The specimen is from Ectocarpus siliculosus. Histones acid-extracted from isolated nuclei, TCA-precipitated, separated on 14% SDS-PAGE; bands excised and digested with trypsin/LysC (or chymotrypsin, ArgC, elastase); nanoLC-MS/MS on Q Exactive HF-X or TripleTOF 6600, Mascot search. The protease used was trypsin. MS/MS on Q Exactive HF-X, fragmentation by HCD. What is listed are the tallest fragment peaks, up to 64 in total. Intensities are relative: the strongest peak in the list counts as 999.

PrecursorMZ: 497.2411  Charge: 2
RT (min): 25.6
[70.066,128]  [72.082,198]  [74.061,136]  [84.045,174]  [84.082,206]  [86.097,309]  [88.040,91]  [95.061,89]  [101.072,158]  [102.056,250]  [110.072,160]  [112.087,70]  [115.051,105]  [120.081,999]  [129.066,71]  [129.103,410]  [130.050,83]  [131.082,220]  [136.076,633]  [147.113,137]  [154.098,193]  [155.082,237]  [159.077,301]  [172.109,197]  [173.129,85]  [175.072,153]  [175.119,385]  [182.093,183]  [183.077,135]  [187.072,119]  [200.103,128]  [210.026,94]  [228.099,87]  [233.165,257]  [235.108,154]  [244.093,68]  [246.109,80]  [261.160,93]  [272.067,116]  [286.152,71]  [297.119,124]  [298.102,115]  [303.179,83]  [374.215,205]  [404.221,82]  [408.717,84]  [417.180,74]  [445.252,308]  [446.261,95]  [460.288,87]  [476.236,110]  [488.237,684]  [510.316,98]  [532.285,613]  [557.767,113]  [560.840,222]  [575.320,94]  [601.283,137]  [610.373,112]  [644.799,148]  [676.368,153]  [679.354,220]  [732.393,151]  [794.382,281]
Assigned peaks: 175.119 y1 +R, 303.179 y2 +Q, 374.215 y3 +A, 445.252 y4 +A, 532.285 y5 +S, 679.354 y6 +F, 794.382 y7 +D, 200.103 b2 +QA, 286.152 y2-NH3, 182.093 b2-H2O, 183.077 b2-NH3, 297.119 b3-H2O, 298.102 b3-NH3, 101.072 a1, 172.109 a2, 488.237 p-H2O²⁺, 187.072 int. AD, 235.108 int. FS, 84.045 imm(Q-NH3), 88.040 imm(D), 112.087 imm(R-NH3), 120.081 imm(F)
Leading candidate: QADFSAAQR
Conf.: 0.99
Molecular formula: C41H64N14O15
Calculated monoisotopic mass: 992.4676 Da
Intensity explained: 45%
Backbone bonds with an ion: 7 of 8
From protein: Uncharacterized protein (Esi_0223_0035, D7FRY6)
Protein positions: 98-106
Organism: Ectocarpus siliculosus
Precursor neutral mass: 992.468 Da
Stretches of unproven order: Q1-A2
Probable co-eluting peptide: TGSATDAITR (2+, m/z 496.75): 159.077 b2, 246.109 b3, 460.288 y4, 575.320 y5, 676.368 y6